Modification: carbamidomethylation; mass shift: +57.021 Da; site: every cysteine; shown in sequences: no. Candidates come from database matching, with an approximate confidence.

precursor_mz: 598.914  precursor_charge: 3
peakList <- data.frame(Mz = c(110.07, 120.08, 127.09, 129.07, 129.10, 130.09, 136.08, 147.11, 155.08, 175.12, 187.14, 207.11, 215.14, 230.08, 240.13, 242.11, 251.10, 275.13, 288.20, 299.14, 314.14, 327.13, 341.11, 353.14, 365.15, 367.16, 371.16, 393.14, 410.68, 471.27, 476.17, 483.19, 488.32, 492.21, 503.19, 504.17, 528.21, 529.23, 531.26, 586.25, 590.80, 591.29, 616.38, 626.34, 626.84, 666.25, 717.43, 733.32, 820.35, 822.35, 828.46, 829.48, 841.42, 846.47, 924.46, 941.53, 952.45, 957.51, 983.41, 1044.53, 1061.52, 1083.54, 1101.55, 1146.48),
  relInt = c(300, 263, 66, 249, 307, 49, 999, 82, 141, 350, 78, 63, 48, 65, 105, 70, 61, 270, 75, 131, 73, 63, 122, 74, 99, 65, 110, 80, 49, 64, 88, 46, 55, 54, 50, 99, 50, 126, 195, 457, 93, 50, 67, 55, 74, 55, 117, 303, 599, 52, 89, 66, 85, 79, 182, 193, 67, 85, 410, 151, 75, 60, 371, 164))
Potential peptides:
1. GAQGGDYYYSFGGCHR (99%)
Intensity explained: 51%
Bond coverage: 8 of 15
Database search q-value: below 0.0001
From protein: Sulfiredoxin-1 (Srxn1, Q9D975)
Organism: Mus musculus
Neutral mass: 1793.720 Da
Annotated peaks:
y1 175.12
y4 529.23
y5 586.25
y6 733.32
y6²⁺ 367.16
y7 820.35
y7²⁺ 410.68
y8 983.41
y8²⁺ 492.21
y9 1146.48
b2 129.07
int GGD 230.08
int YS 251.10
int YY-CO 299.14
int YY 327.13
int GGDY 393.14
imm. H 110.07
imm. F 120.08
imm. Y 136.08

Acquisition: Taxonomy: Mus musculus. Digestion enzyme: trypsin. These are HCD spectra acquired on Orbitrap Exploris 480.